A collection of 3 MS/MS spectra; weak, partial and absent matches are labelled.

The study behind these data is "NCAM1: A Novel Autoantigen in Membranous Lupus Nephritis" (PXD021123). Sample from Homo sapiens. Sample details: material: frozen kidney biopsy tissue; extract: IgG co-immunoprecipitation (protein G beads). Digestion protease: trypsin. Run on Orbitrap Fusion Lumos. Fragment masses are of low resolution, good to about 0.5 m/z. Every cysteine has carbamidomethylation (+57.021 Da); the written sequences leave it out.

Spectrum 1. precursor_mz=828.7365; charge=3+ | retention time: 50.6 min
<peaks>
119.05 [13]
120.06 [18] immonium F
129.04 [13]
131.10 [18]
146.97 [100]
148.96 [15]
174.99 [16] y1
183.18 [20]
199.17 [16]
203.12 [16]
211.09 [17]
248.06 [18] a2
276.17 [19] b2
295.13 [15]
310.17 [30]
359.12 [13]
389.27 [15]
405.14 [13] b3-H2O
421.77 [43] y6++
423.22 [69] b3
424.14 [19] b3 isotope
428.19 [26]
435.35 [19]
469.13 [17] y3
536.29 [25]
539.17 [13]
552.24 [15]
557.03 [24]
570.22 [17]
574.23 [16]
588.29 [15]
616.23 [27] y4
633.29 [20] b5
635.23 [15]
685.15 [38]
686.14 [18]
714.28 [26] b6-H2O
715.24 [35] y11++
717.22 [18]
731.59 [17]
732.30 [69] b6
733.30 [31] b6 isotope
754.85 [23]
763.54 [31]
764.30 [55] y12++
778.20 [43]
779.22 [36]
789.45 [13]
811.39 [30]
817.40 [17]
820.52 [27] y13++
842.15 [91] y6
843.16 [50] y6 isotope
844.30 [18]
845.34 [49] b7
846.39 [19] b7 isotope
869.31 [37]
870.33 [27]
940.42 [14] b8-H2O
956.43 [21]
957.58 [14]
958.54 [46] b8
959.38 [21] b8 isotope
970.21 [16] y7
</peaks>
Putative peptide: QFFPIVIIPTNDEQPEM[Oxidation]FM[Oxidation]R
Assignment confidence: high
Runners-up: n/a
Chemical formula: C113H170N26O33S2
Theoretical neutral mass: 2483.1865 Da
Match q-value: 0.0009
Order taken from the database: Q1-F2, P4-I5, T10-E13, P15-E16, F18-M19

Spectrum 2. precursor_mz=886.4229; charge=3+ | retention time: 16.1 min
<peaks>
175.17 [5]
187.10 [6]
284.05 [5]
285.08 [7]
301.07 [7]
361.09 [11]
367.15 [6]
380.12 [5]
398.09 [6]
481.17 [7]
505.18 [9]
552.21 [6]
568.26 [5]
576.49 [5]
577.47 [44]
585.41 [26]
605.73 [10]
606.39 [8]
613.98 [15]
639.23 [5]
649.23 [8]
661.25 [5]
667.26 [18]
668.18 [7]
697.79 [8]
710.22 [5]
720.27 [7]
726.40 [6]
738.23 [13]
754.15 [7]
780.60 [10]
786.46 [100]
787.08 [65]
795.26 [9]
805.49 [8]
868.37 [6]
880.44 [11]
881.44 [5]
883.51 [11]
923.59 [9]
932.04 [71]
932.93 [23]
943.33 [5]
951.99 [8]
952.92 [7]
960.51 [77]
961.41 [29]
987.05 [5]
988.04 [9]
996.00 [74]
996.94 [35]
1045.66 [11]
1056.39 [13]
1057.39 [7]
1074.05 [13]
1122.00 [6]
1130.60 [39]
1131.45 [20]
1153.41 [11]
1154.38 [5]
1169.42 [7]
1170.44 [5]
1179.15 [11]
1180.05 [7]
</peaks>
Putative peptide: not identified

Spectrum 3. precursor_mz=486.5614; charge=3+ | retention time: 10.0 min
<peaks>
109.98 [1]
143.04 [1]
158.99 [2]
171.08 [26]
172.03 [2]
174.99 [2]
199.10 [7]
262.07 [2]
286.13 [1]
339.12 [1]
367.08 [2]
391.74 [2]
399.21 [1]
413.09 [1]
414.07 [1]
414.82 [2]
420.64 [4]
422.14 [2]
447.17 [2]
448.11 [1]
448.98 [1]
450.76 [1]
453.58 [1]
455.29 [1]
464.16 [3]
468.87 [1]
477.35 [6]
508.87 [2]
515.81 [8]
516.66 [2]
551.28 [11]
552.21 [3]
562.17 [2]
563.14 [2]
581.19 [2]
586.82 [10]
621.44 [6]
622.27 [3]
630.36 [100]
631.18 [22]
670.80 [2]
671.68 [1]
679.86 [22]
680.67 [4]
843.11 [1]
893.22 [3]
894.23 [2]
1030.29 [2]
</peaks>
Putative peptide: no reliable match